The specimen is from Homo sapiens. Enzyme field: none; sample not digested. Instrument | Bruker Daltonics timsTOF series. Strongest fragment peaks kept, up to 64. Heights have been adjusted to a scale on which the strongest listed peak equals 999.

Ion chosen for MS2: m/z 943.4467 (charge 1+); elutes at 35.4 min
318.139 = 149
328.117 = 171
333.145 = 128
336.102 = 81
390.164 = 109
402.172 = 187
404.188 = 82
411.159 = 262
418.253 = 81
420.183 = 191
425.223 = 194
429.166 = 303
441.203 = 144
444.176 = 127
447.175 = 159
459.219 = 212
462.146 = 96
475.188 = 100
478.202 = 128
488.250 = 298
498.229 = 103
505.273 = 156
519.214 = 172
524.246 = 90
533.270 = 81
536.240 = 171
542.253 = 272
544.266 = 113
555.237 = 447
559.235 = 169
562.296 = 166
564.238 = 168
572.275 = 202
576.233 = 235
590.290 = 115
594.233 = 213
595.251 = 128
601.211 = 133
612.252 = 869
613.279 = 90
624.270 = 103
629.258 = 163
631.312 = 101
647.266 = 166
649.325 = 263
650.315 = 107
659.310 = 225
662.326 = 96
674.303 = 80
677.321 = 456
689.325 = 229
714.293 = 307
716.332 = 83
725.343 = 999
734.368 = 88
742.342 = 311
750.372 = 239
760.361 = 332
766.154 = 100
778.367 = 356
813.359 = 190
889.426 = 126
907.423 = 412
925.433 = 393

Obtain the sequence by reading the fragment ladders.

The precursor ion at m/z 943.4467 carries charge 1+, so its neutral mass is 942.439 Da.

y series, read from the C-terminus, beginning at water plus a proton (19.018):
y? 555.237: +536.219 = an unread stretch
y? 612.252: +57.015 = G
y? 725.343: +113.091 = L/I
Difference between MH+ and the last y ion: 218.10 = maybe A + F; order not shown

b ions in order from the N-terminus, measured from a proton (1.007):
b? 533.270: +532.263 = an unread stretch
b? 590.290: +57.020 = G
b? 677.321: +87.031 = S
b? 778.367: +101.046 = T
Whole peptide (MH+, less water) minus the last b ion: 147.07 = F

The complement of y 555.237 lies 144.05 from b 533.270: maybe G + S; order not shown

The steps fix [gap 218.10]LG[gap 144.05]GSTF, where a mass stands for residues that they leave open. Mass does not tell L from I, so L stands for either.

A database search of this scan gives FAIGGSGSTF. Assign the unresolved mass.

218.10 Da is FA, whose residues add up to 218.106.
144.05 Da is GS, whose residues add up to 144.053.
Whole peptide: calculated 942.445 Da, measured 942.439.

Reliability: 99%
Peak annotations:
- a6, 505.273
- b6, 533.270
- y6, 555.237
- a7, 562.296
- b7-H2O, 572.275
- b7, 590.290
- y7, 612.252
- a8, 649.325
- b8-H2O, 659.310
- b8, 677.321
- y8, 725.343
- a9, 750.372
- b9-H2O, 760.361
- b9, 778.367
- precursor-H2O, 925.433